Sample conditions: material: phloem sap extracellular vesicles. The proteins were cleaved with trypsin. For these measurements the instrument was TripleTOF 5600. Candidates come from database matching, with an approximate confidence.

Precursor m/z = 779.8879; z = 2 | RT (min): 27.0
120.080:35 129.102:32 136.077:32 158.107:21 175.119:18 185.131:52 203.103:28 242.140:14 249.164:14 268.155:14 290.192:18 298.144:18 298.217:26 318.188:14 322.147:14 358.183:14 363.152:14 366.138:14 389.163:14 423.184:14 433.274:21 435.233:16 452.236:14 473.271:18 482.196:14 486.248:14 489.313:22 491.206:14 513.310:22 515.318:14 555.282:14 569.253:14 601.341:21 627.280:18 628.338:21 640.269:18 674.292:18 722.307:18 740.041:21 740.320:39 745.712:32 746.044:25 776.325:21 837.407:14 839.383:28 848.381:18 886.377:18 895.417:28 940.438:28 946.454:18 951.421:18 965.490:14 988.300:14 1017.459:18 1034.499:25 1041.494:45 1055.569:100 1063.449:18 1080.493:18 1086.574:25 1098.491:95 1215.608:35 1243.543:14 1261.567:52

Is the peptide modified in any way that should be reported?
Yes, the peptide bears oxidation on M13.

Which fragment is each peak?
129.10 y1-18; 136.08 Imm-Y; 185.13 b2; 298.22 b3; 601.34 b6-18; 722.31 y6-18; 740.32 y6; 839.38 y7; 940.44 y8; 1041.49 y9; 1080.49 y10-18; 1098.49 y10; 1243.54 y11-18; 1261.57 y11

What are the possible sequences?
IALYGTTVETTDM(ox)K - 0.99

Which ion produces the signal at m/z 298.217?
The annotation at m/z 298.217 is b3, which stands for the first 3 residues (IAL), charge 1+.

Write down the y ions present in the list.
y6, y7, y8, y9, y10 and y11.